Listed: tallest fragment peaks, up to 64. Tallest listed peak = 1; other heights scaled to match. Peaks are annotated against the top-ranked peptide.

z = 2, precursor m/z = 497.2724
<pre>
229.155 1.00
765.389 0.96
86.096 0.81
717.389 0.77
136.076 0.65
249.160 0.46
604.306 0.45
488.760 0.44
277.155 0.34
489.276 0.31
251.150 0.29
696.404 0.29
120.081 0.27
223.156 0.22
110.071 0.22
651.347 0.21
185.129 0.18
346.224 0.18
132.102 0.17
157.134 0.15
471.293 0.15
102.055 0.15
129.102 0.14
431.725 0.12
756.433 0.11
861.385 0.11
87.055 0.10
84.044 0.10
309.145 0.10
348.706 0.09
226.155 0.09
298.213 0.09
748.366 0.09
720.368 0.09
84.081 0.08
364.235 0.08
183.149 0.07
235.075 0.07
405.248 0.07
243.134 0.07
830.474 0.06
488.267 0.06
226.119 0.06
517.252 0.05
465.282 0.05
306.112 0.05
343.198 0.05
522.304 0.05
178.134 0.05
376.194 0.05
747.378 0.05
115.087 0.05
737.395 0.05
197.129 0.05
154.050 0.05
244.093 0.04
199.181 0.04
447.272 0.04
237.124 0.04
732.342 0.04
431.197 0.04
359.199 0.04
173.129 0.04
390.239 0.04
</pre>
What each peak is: 132.102 [y1], 229.155 [y2], 343.198 [y3], 251.150 [b2], 364.235 [b3], 465.282 [b4], 522.304 [b5], 651.347 [b6], 765.389 [b7], 431.725 [b8²⁺], 346.224 [b3-H2O], 447.272 [b4-H2O], 747.378 [b7-H2O], 748.366 [b7-NH3], 223.156 [a2], 737.395 [a7], 488.267 [prec-H2O²⁺], 488.760 [prec-NH3²⁺], 244.093 [internal-EN], 84.044 [Imm-E-H2O], 86.096 [Imm-L/I], 87.055 [Imm-N], 102.055 [Imm-E], 110.071 [Imm-H]
Best match: HLLTGENPL (99%)
Modifications: none
Formula: C44H72N12O14
Calculated mass: 992.5291 Da
Precursor error: +1.2 ppm
Intensity explained: 48%
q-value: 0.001
Protein's organism: Homo sapiens
Measured neutral mass: 992.530 Da
Order taken from the database: H1-L2

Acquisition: Biological source: Homo sapiens. Recorded for this sample: run type: fraction series; strain: SK-N-MC expressing HLA-A*02:01; material: cells; health: Ewing sarcoma; treatment: interferon gamma; dose: 100 IU/mL; time: 24 h; extract: HLA class I peptides (bb7.2 immunoprecipitation); fraction: 9. The experiment did not involve protease digestion of the sample. Which instrument and fragmentation? Orbitrap Fusion and HCD.